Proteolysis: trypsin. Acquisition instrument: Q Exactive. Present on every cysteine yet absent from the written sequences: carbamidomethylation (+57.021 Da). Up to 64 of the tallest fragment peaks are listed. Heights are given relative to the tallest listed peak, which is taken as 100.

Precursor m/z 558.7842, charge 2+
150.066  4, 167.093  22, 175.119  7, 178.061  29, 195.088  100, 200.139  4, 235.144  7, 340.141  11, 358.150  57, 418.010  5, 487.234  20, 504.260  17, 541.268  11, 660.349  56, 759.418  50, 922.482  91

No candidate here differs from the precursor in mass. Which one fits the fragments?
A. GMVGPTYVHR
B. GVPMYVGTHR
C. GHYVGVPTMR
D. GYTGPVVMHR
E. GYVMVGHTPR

C, sequence GHYVGVPTMR. b and y ions matched to peaks: 1 for A, 1 for B, 7 for C, 1 for D and 1 for E.

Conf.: 99%
Peak labels: 167.093 -> a2, 175.119 -> y1, 195.088 -> b2, 340.141 -> b3-H2O, 358.150 -> b3, 487.234 -> y4-NH3, 504.260 -> y4, 660.349 -> y6, 759.418 -> y7, 922.482 -> y8